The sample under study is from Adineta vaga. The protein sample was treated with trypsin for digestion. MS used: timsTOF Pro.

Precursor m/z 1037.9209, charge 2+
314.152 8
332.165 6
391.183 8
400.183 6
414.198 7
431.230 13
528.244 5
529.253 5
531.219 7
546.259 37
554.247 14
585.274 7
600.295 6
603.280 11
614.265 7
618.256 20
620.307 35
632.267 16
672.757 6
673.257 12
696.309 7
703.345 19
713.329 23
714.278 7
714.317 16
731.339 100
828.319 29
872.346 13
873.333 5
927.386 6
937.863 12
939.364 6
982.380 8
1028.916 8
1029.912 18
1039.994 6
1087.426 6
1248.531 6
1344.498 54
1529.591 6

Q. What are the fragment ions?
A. y3 at 391.18 | y4 at 554.25 | y5 at 714.28 | y6 at 828.32 | y7 at 927.39 | y8 at 1087.43 | y10 at 1344.50 | y10^2 at 672.76 | y12 at 1529.59 | y14^2 at 872.35 | y15^2 at 937.86 | b3 at 332.17 | b4 at 431.23 | b5 at 546.26 | b6 at 603.28 | b7 at 731.34 | b3-H2O at 314.15 | b5-H2O at 528.24 | b6-H2O at 585.27 | b7-H2O at 713.33 | b7-NH3 at 714.32 | a7 at 703.35 | precursor-H2O^2 at 1028.92 | internal-VDGQ at 400.18

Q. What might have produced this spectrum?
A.
1. ISMVDGQPC[Carbamidomethyl]C[Carbamidomethyl]VNC[Carbamidomethyl]YEDK - firm

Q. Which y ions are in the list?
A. y3, y4, y5, y6, y7, y8, y10, y12, y14 and y15.

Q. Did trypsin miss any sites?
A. There are none.